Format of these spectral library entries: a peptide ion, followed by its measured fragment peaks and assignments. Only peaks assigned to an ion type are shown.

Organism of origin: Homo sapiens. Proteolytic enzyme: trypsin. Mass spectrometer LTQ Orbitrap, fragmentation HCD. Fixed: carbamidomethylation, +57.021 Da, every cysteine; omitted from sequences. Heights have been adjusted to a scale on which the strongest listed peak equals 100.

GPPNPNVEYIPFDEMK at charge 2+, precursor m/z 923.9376
127.087 61 a2
129.102 6 y1-H2O
136.076 5 imm(Y)
147.113 9 y1
155.082 58 b2
184.109 5 internal-PN-CO
212.103 17 internal-PN
252.135 11 b3
278.154 10 y2
309.156 10 internal-PPN
311.173 8 internal-PNV
338.182 8 a4
349.152 5 b4-NH3
360.155 8 internal-PFD
366.178 23 b4
407.198 5 y3
440.217 7 internal-PNVE
489.198 15 internal-PFDE
522.224 5 y4
560.247 5 b6-NH3
603.280 10 internal-PNVEY
620.236 5 internal-PFDEM
659.316 7 b7-NH3
676.344 5 b7
716.361 9 internal-PNVEYI
741.353 5 y12^2
748.338 7 y6-H2O
766.345 100 y6
879.427 13 y7
895.426 11 y15^2
915.427 7 prec-NH3^2
1042.496 12 y8
1064.503 5 b10-NH3
1081.541 6 b10
1171.534 15 y9
1270.600 7 y10
1481.701 33 y12
1692.797 18 y14
Match confidence: 0.99